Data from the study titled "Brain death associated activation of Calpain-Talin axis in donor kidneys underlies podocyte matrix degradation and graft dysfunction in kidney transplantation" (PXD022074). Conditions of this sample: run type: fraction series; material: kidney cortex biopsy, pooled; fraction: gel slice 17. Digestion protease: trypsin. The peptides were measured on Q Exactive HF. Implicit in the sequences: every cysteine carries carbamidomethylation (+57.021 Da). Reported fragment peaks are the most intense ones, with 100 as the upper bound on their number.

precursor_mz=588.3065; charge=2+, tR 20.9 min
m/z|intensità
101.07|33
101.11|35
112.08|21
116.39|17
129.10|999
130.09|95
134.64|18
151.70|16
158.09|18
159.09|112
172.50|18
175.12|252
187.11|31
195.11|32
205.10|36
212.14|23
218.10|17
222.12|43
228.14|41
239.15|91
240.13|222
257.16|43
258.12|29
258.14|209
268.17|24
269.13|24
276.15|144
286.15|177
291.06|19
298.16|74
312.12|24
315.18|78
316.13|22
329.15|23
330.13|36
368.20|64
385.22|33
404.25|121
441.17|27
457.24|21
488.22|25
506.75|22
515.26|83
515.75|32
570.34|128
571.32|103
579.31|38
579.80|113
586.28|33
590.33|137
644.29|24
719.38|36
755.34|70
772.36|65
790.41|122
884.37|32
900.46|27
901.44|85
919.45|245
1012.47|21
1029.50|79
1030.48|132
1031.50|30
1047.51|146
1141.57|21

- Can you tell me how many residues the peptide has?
  9 amino acid residues.

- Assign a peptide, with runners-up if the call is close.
  KQEAEWKEK, secure

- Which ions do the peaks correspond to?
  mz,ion
276.15,y2
404.25,y3
590.33,y4
719.38,y5
790.41,y6
919.45,y7
1047.51,y8
257.16,b2
457.24,b4
586.28,b5
772.36,b6
900.46,b7
1029.50,b8
515.26,b8(2+)
129.10,y1-H2O
130.09,y1-NH3
258.14,y2-H2O
901.44,y7-H2O
1030.48,y8-NH3
515.75,y8-NH3(2+)
239.15,b2-H2O
240.13,b2-NH3
368.20,b3-H2O
755.34,b6-NH3
1012.47,b8-NH3
101.11,a1
579.31,prec-H2O(2+)
579.80,prec-NH3(2+)
312.12,int EAE-H2O
315.18,int WK
316.13,int EW
329.15,int QEA
330.13,int EAE
101.07,Q immonium
159.09,W immonium